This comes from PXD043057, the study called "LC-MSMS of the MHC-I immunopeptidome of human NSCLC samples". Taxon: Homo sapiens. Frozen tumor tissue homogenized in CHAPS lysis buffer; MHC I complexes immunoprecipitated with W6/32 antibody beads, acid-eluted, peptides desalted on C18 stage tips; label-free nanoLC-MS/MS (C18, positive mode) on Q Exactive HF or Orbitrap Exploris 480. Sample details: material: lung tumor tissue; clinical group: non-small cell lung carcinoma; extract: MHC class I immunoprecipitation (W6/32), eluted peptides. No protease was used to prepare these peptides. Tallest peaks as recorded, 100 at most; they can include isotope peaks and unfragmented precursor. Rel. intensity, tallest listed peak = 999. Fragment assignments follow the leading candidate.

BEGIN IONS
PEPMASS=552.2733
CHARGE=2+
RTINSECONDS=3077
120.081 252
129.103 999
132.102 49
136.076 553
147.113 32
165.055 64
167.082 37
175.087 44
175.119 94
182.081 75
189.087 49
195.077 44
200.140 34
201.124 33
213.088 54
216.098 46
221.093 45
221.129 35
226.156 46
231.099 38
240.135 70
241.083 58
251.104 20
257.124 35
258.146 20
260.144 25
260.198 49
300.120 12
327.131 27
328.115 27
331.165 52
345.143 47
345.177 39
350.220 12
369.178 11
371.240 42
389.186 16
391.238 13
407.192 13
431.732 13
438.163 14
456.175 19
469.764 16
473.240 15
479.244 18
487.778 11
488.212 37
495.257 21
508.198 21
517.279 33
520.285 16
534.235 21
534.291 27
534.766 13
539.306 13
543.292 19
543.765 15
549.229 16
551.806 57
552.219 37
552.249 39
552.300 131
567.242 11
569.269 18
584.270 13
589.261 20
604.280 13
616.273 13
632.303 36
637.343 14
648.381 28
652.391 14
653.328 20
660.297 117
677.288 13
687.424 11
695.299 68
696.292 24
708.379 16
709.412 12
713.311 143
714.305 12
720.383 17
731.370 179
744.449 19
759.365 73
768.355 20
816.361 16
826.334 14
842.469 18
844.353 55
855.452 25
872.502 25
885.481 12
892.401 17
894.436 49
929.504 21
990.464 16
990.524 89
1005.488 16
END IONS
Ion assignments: {"132.102": "y1", "213.088": "a2", "241.083": "b2", "260.198": "y2", "300.120": "a3", "328.115": "b3", "391.238": "y3", "438.163": "b4-H2O", "456.175": "b4", "520.285": "y4", "543.765": "prec-NH3 2+", "567.242": "b5-NH3", "584.270": "b5", "648.381": "y5", "695.299": "b6-H2O", "696.292": "b6-NH3", "713.311": "b6", "816.361": "a7", "844.353": "b7"}
Possible peptides:
* (pyro)-QESQKEMKL - high
Molecular formula: C46H78N12O17S | Monoisotopic mass: 1102.5329 Da | Share of listed intensity explained: 13% | Bonds covered: 7 of 8 | Measured neutral mass: 1102.532 Da | Residues the ladder does not order: Q1-E2